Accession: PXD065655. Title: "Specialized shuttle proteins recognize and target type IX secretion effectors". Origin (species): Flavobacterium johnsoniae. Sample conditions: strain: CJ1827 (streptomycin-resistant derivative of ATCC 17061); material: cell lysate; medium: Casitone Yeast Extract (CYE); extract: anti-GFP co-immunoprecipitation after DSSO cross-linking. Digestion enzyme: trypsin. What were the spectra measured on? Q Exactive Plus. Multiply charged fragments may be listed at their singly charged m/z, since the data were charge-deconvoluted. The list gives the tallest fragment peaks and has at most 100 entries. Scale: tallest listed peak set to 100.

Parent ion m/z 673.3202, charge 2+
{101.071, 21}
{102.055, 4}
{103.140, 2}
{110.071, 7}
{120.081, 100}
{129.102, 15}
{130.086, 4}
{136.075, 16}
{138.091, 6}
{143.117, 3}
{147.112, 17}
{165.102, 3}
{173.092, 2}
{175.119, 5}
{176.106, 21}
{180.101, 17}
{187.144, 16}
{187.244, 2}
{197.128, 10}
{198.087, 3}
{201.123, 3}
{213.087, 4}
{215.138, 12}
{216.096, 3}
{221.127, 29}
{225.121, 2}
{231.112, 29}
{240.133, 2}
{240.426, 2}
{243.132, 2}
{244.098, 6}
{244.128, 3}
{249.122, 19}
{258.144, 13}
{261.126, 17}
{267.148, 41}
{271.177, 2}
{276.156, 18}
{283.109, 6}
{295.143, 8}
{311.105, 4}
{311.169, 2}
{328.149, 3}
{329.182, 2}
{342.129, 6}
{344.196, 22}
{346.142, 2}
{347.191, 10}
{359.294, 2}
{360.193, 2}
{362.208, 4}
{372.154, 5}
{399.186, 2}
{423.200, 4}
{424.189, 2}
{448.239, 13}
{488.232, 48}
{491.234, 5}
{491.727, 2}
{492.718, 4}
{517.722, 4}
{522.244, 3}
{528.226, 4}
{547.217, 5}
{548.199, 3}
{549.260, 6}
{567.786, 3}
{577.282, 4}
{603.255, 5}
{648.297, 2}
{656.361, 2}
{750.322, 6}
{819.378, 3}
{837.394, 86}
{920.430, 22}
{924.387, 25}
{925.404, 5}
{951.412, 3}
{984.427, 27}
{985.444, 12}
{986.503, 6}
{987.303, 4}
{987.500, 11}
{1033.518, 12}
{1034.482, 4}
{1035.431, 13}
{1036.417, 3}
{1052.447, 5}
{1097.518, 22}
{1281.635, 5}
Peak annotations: 147.112 y1; 276.156 y2; 347.191 y3; 448.239 y4; 577.282 y5; 837.394 y7; 984.427 y8; 492.718 y8^2; 1097.518 y9; 549.260 y9^2; 249.122 b2; 362.208 b3; 129.102 y1-H2O; 130.086 y1-NH3; 258.144 y2-H2O; 329.182 y3-H2O; 819.378 y7-H2O; 920.430 y8-CH4SO; 1033.518 y9-CH4SO; 231.112 b2-H2O; 344.196 b3-H2O; 491.234 b4-H2O; 221.127 a2; 173.092 int. TA; 187.144 int. TL-CO; 197.128 int. TL-H2O; 215.138 int. TL; 261.126 int. LM(ox); 283.109 int. M(ox)Y-CO; 311.105 int. M(ox)Y; 328.149 int. PET; 399.186 int. PETA; 424.189 int. LM(ox)Y; 528.226 int. PETAE; 102.055 imm. E; 120.081 imm. F; 136.075 imm. Y
Candidate peptides:
#1 FTLM(ox)YPETAEK (98%)
Molecular formula: C61H92N12O20S; Monoisotopic mass: 1344.6272 Da; Explained intensity: 61%; Bond coverage: 8 of 10; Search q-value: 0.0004; Species: Flavobacterium johnsoniae; Observed mass: 1344.626 Da; Order taken from the database: F1-T2, Y5-P6